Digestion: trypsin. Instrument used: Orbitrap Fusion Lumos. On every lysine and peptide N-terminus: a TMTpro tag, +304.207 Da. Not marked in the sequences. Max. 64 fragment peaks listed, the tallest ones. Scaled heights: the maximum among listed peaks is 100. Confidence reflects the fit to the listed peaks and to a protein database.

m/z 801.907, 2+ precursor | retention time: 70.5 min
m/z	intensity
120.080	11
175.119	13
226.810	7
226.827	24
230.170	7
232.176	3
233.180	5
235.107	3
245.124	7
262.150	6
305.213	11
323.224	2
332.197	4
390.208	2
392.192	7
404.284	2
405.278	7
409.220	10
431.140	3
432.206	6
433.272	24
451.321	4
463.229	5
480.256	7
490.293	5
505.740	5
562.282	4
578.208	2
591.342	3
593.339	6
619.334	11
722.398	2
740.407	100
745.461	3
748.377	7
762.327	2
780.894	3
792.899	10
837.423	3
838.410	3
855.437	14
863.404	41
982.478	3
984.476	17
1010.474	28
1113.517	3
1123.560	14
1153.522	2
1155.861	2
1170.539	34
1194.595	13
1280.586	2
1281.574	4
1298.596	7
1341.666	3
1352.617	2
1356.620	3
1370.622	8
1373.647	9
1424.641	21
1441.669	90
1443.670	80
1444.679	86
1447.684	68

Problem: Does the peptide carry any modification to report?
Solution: No, none to report.

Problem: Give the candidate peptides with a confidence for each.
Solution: QGEEDFLAFSR
Assignment confidence: confident, 99%

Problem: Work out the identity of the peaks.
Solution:
120.080 → imm F
175.119 → y1
235.107 → int. FS
245.124 → y2-NH3
262.150 → y2
305.213 → cleaved tag
332.197 → int. FLA
392.192 → y3-NH3
405.278 → a1
409.220 → y3
431.140 → int. GEED
433.272 → b1
463.229 → y4-NH3
480.256 → y4
490.293 → b2
591.342 → a3
593.339 → y5
619.334 → b3
722.398 → y6-H2O
740.407 → y6
748.377 → b4
792.899 → p-H2O++
837.423 → y7-H2O
838.410 → y7-NH3
855.437 → y7
863.404 → b5
982.478 → a6
984.476 → y8
1010.474 → b6
1113.517 → y9
1123.560 → b7
1153.522 → y10-NH3
1170.539 → y10
1194.595 → b8
1341.666 → b9

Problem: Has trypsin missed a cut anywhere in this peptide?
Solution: Zero.

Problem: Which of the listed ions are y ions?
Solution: y1, y2, y3, y4, y5, y6, y7, y8, y9 and y10.

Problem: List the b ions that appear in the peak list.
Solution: b1, b2, b3, b4, b5, b6, b7, b8 and b9.